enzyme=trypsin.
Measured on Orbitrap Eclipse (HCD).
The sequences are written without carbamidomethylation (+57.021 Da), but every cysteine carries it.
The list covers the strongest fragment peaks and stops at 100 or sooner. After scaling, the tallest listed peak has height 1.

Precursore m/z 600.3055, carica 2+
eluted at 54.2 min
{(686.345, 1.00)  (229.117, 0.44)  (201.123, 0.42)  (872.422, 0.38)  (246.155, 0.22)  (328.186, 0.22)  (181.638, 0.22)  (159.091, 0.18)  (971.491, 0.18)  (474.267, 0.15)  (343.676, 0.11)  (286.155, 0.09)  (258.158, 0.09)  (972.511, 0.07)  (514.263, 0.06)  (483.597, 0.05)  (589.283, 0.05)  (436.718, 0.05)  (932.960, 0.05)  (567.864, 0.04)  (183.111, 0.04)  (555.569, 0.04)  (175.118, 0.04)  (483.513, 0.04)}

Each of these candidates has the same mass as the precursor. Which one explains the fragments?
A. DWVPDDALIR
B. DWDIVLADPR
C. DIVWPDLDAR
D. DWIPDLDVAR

The answer is C. Matching b and y ions: 1 for A, 1 for B, 11 for C and 2 for D.

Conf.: very strong, 99%
Assigned peaks:
- 175.118: y1 +R
- 246.155: y2 +A
- 474.267: y4 +LD
- 686.345: y6 +PD
- 343.676: y6²⁺
- 872.422: y7 +W
- 436.718: y7²⁺
- 971.491: y8 +V
- 229.117: b2 +DI
- 328.186: b3 +V
- 514.263: b4 +W
- 201.123: a2
- 258.158: internal VW-CO
- 286.155: internal VW
- 159.091: immonium W